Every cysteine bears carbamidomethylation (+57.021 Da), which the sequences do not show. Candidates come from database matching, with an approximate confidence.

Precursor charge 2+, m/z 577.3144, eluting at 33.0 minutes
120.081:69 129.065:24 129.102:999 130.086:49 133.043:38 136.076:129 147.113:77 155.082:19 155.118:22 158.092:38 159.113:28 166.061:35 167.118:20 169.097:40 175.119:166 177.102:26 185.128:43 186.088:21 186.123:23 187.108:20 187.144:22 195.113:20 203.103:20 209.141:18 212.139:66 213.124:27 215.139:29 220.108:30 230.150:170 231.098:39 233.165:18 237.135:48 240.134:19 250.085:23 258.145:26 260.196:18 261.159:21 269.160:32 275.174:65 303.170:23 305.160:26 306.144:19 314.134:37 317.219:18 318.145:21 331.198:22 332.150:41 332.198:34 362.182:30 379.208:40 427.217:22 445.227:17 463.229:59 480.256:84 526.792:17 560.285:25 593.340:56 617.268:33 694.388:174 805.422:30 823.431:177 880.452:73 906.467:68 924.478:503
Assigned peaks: {"175.119": "y(1)", "379.208": "y(3)", "480.256": "y(4)", "593.340": "y(5)", "694.388": "y(6)", "823.431": "y(7)", "924.478": "y(8)", "526.792": "y(9)^2", "230.150": "b(2)", "331.198": "b(3)", "158.092": "y(1)-17", "305.160": "y(2)-17", "362.182": "y(3)-17", "463.229": "y(4)-17", "805.422": "y(7)-18", "906.467": "y(8)-18", "212.139": "b(2)-18", "213.124": "b(2)-17", "187.144": "internal-TI-28", "203.103": "internal-TE-28", "215.139": "internal-TI", "231.098": "internal-TE", "306.144": "internal-TGF", "445.227": "internal-TETI", "120.081": "immonium F"}
Possible identities:
  TKTETITGFR, probability 99%
Mods: none; Molecular formula: C50H84N14O17; Calculated mass: 1152.6139 Da; Mass error: +0.3 ppm; Explained intensity: 46%; Bonds covered: 8 of 9; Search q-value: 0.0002; Precursor neutral mass: 1152.614 Da

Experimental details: Peptides were generated by digestion with trypsin. Instrument for these spectra: Q Exactive.